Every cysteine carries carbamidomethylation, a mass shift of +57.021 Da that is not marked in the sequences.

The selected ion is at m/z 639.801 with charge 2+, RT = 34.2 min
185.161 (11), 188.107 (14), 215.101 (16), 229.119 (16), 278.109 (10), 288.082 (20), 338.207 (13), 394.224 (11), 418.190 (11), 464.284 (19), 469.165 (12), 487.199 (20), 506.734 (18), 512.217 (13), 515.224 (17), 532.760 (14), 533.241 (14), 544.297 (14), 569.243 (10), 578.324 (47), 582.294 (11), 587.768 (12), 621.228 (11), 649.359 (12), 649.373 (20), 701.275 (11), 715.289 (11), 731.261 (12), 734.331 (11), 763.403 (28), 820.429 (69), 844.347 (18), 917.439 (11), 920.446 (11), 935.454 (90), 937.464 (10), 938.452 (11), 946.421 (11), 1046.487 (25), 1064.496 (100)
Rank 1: DVEDGNANFLGK
ID confidence: confident
Modifications: none
Theoretical neutral mass: 1277.5888 Da
Explained intensity: 59%
Bonds covered: 8 of 11
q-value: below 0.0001
Protein's organism: Homo sapiens
Precursor neutral mass: 1277.587 Da
Order not shown by the fragments: F9-K12
Fragment matches:
- y10, 1064.50
- y9, 935.45
- y8, 820.43
- y5, 578.32
- y7, 763.40
- y10-H2O, 1046.49
- y6, 649.37
- y4, 464.28
- b2, 215.10
- internal VE, 229.12
- y10^2, 532.76
- b7, 701.28
- y11^2, 582.29
- y9-H2O, 917.44

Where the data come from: The sample was taken from Homo sapiens. Digestion enzyme: trypsin. Instrument: autoflex.